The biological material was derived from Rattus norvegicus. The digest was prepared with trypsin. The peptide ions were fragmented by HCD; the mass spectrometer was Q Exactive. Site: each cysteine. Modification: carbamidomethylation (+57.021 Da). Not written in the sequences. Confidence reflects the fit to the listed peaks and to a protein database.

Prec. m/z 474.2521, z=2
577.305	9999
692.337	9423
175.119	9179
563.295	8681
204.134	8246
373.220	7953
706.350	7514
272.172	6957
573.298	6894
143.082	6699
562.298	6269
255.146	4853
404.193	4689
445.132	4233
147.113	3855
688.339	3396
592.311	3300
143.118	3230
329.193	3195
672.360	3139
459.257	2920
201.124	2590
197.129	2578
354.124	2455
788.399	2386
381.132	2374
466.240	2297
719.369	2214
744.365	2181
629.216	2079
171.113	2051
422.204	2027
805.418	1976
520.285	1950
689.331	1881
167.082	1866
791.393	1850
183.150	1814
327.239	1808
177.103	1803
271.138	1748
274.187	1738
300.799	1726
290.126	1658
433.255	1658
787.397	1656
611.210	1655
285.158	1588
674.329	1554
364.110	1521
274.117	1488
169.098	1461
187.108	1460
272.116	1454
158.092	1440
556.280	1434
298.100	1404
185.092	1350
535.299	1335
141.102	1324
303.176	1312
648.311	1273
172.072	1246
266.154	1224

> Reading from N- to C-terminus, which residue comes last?
Lysine, written K.

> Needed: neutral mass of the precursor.
Neutral mass = 2 × (m/z − 1.00728) = 946.490 Da.

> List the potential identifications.
AAVNGLW[Dioxidation]GK
Confidence: probable, 90%

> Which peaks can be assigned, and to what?
y1 147.113 | y2 204.134 | y3 422.204 | y5 592.311 | y6 706.350 | y7 805.418 | b2 143.082 | b7 744.365 | y2-NH3 187.108 | y3-H2O 404.193 | y6-NH3 689.331 | y7-NH3 788.399 | int VNG 271.138 | int AVN 285.158

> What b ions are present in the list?
b2 and b7.

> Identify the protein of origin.
Hemoglobin subunit beta-1 (Hbb, P02091), residues 10 to 18; the same sequence is also encoded elsewhere (other genes: 1).

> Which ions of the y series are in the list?
y1, y2, y3, y5, y6 and y7.

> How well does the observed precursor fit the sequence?
That is an error of +2.5 ppm, since the calculated m/z is 474.2509.